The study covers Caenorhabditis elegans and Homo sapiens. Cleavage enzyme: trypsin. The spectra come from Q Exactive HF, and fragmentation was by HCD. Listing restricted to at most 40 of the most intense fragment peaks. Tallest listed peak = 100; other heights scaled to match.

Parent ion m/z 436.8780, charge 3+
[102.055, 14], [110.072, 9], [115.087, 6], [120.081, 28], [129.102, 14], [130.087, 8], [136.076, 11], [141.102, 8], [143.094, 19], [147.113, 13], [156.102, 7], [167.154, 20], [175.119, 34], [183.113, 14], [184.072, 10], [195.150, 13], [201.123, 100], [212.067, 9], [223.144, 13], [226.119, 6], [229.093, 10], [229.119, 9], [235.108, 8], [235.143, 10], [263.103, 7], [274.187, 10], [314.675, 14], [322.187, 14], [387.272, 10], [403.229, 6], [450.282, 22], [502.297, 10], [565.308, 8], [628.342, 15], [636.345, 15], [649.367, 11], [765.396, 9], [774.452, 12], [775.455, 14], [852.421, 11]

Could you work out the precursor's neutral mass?
1307.612 Da, from (m/z − 1.00728) × 3.

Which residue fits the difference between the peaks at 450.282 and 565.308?
Here the gap is 115.026, a match for aspartate (D) with its residue mass of 115.027.

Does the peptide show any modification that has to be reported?
Modifications to report: none.

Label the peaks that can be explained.
y1 +K 147.113
y3 +FR 450.282
y4 +D 565.308
y5 +A 636.345
y6 +E 765.396
y7 +S 852.421
b2 +DL 229.119
y1-H2O 129.102
y1-NH3 130.087
a2 201.123
imm. E 102.055
imm. F 120.081

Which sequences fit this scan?
DLNNSEADFRK
Probability: 99%

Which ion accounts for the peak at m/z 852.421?
m/z 852.421 is identified as y7, representing the last 7 residues (SEADFRK), charge 1+.

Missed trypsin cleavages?
Yes; the enzyme missed 1, after R10.